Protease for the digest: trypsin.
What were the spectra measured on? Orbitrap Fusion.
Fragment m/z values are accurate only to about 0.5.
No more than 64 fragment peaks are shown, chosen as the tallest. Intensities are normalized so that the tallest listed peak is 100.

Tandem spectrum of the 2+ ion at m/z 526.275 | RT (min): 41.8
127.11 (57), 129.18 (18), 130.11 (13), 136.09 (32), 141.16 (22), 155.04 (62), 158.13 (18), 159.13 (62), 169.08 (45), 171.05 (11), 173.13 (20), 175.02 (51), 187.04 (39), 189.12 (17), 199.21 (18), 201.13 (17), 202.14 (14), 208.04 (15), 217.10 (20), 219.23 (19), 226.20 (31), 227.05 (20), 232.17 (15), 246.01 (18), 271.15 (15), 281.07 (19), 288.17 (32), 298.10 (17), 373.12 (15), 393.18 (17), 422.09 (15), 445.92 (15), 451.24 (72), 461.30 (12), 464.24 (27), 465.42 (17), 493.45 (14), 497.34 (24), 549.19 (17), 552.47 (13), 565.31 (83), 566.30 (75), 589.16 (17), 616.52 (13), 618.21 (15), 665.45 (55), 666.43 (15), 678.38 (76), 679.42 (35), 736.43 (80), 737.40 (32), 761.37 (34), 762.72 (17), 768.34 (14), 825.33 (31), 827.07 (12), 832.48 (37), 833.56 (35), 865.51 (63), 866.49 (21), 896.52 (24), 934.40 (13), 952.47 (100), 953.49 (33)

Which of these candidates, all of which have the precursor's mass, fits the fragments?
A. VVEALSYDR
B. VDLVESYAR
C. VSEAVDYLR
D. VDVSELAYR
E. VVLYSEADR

Result: C, VSEAVDYLR.

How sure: 99%
Matched peaks: 175.02 [y(1)], 451.24 [y(3)], 566.30 [y(4)], 665.45 [y(5)], 736.43 [y(6)], 865.51 [y(7)], 952.47 [y(8)], 187.04 [b(2)], 158.13 [y(1)-17], 271.15 [y(2)-17], 169.08 [b(2)-18], 298.10 [b(3)-18], 159.13 [a(2)], 288.17 [y(2) or a(3)], 136.09 [immonium Y], 666.43 [y(5) 13C], 737.40 [y(6) 13C], 866.49 [y(7) 13C], 953.49 [y(8) 13C]